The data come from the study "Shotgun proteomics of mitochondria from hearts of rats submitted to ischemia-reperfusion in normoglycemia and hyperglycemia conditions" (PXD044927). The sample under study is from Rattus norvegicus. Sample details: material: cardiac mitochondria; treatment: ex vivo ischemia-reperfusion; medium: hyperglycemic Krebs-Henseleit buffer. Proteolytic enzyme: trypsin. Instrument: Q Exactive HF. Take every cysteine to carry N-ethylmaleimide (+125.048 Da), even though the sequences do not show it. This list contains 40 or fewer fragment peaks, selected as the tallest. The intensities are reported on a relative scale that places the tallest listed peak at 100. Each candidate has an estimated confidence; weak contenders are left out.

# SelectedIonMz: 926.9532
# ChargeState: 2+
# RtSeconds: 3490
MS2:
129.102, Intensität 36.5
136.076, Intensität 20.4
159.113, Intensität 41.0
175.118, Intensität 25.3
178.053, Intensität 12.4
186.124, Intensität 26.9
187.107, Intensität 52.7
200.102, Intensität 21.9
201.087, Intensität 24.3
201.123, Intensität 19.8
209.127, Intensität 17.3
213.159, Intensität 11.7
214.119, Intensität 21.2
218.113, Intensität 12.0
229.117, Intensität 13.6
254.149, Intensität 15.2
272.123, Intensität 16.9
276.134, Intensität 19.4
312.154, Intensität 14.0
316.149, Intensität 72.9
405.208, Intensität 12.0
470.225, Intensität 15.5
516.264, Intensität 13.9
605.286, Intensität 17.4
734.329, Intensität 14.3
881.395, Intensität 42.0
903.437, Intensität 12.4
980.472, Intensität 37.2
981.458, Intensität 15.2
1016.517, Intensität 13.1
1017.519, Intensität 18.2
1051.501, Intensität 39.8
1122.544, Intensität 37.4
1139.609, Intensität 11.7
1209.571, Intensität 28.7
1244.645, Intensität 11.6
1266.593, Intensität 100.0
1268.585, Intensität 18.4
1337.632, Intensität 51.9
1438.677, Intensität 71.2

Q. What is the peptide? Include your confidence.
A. SVEVTAGSAAVFEAETER, probability 99%

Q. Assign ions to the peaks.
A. 159.113 is a2, 175.118 is y1, 187.107 is b2, 201.087 is internal-EA, 201.123 is internal-VT, 229.117 is internal-VE, 316.149 is b3, 405.208 is y3, 516.264 is b5, 605.286 is y5, 734.329 is y6, 881.395 is y7, 980.472 is y8, 1051.501 is y9, 1122.544 is y10, 1209.571 is y11, 1266.593 is y12, 1337.632 is y13, 1438.677 is y14